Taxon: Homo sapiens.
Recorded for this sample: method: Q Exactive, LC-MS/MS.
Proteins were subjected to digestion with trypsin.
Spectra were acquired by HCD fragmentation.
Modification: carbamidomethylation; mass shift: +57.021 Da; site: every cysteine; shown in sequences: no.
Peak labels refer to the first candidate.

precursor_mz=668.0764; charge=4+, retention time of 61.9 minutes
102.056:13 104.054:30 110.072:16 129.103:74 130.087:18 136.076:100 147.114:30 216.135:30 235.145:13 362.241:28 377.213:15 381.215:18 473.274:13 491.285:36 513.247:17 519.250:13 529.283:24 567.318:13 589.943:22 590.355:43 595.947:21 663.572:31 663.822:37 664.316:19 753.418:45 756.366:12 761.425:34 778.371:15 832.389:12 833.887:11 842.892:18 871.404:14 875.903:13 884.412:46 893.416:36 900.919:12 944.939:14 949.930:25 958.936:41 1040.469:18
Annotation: 102.056 [a(1)] | 104.054 [M immonium] | 110.072 [H immonium] | 129.103 [y(1)-H2O] | 130.087 [y(1)-NH3] | 136.076 [Y immonium] | 147.114 [y(1)] | 216.135 [SK internal] | 362.241 [y(3)] | 377.213 [y(6)++] | 473.274 [y(4)-H2O] | 491.285 [y(4)] | 519.250 [b(13)+++] | 590.355 [y(5)] | 595.947 [b(15)+++] | 663.572 [parent-H2O++++] | 663.822 [parent-NH3++++] | 753.418 [y(6)] | 756.366 [b(7)] | 778.371 [b(13)++] | 832.389 [y(13)++] | 833.887 [b(14)-H2O++] | 842.892 [b(14)++] | 884.412 [b(15)-H2O++] | 893.416 [b(15)++] | 900.919 [y(14)++] | 949.930 [b(16)-H2O++] | 958.936 [b(16)++] | 1040.469 [b(17)++]
Proposed peptides:
#1 EGENRAVIHYRDDETMYVESKK	confident, 99%
Molecular formula: C113H177N33O40S | Monoisotopic mass: 2668.2551 Da | Precursor mass error: +8.0 ppm | Bond coverage: 11 of 21 | Protein: Actin-related protein 2/3 complex subunit 2 (ARPC2, O15144) | Organism: Homo sapiens | Order taken from the database: E1-V7, Y10-D13, S20-K21